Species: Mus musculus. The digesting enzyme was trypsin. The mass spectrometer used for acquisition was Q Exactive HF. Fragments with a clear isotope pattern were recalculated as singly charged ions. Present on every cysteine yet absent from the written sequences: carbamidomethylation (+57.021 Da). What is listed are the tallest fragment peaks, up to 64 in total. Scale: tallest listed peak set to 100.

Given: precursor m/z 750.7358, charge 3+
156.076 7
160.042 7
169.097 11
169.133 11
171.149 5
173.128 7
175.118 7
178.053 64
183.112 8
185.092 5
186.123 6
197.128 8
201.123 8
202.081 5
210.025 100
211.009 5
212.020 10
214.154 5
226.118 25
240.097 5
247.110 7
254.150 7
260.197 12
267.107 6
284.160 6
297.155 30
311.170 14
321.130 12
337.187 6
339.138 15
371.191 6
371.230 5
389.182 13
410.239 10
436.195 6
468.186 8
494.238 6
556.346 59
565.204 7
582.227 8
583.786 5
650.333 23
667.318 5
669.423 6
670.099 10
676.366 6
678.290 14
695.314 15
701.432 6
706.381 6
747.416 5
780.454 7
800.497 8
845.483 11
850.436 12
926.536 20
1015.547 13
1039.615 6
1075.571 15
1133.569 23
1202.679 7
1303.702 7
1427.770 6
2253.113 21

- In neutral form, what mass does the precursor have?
  The calculation (m/z − 1.00728) × 3 returns 2249.186 Da.

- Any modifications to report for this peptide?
  Modifications to report: none.

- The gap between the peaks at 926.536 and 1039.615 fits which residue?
  The gap amounts to 113.079; the matching residue is leucine or isoleucine (L/I) at residue mass 113.084.

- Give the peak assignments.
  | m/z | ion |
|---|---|
| 556.346 | y5+ |
| 297.155 | int(PAQ) |
| 926.536 | y8+ |
| 339.138 | b3+ |
| 695.314 | b6+ |
| 678.290 | b6-NH3+ |
| 389.182 | int(PQY) |
| 260.197 | y2+ |
| 321.130 | b3-H2O+ |
| 410.239 | int(QLPA) |
| 582.227 | b5+ |
| 468.186 | b4+ |
| 565.204 | b5-NH3+ |
| 780.454 | y7-NH3+ |
| 1202.679 | y10+ |
| 669.423 | y6+ |
| 371.191 | int(LEQ) |
| 1039.615 | y9+ |
| 494.238 | int(HENL) |
| 1427.770 | y12+ |
| 202.081 | b2+ |
| 371.230 | y3-NH3+ |
| 667.318 | a6+ |

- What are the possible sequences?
  SNHENLKPQYLEQLPAQLK
How sure: 99%

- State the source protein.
  Glutathione S-transferase Mu 5 (Gstm5, P48774), residues 121 to 139.

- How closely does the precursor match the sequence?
  theoretical_mz=750.7341; error=+2.3 ppm.

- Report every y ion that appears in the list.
  y2, y5, y6, y8, y9, y10 and y12.

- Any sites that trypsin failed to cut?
  None.